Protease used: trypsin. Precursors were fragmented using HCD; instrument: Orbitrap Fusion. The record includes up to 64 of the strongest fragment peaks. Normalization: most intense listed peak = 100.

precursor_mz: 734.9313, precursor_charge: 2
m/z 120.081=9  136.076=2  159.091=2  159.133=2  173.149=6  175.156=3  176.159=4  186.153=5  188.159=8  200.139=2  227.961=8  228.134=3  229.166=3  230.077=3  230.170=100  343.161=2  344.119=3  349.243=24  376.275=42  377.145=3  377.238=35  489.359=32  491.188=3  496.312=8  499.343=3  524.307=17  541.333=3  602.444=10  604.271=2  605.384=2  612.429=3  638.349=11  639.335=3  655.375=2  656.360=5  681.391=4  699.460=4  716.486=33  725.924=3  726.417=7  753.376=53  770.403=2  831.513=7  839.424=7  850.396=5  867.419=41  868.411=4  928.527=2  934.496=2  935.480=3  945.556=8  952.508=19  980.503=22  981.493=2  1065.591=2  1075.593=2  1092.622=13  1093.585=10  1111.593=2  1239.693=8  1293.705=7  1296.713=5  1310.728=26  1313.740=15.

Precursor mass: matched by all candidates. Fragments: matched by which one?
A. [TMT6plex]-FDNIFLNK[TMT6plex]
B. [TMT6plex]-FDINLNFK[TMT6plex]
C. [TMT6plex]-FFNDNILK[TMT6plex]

C: [TMT6plex]-FFNDNILK[TMT6plex].

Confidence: near certain
Annotation:
y1: 376.28
y2: 489.36
y3: 602.44
y4: 716.49
y5: 831.51
y6: 945.56
y7: 1092.62
b1: 377.24
b2: 524.31
b3: 638.35
b4: 753.38
b5: 867.42
b6: 980.50
b7: 1093.59
y4-NH3: 699.46
y6-NH3: 928.53
b5-NH3: 850.40
a1: 349.24
a2: 496.31
a5: 839.42
a6: 952.51
a7: 1065.59
precursor-H2O^2: 725.92
precursor-NH3^2: 726.42
internal-NI-CO: 200.14
internal-NI: 228.13
internal-ND: 230.08
internal-DNI: 343.16
internal-NDN: 344.12
internal-FND: 377.15
internal-FNDN: 491.19
imm. F: 120.08
intact tag: 230.17